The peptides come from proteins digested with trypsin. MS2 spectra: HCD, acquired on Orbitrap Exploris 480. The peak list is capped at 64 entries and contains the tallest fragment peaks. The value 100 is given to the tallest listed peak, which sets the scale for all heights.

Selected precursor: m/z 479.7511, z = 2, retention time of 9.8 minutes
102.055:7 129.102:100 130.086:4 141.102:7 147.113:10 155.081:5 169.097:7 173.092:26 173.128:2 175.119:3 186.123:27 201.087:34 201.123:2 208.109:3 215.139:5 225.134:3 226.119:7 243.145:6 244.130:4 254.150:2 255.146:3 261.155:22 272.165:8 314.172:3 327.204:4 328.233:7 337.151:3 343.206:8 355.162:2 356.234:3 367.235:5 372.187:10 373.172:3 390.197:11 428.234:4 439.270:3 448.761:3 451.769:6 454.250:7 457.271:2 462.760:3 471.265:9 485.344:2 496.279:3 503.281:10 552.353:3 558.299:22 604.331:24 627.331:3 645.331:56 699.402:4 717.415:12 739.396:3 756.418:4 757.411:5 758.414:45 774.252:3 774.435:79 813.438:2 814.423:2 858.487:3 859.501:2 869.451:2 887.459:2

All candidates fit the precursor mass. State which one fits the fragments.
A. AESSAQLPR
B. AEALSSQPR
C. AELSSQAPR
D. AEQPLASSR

Candidate C, AELSSQAPR. Tally of matched b and y ions: 4 for A, 5 for B, 9 for C and 4 for D.

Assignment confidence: 99%
Peak identities: 102.055 -> E immonium; 173.092 -> a2; 175.119 -> y1; 201.087 -> b2; 255.146 -> y2-NH3; 314.172 -> b3; 343.206 -> y3; 471.265 -> y4; 558.299 -> y5; 645.331 -> y6; 758.414 -> y7; 869.451 -> y8-H2O; 887.459 -> y8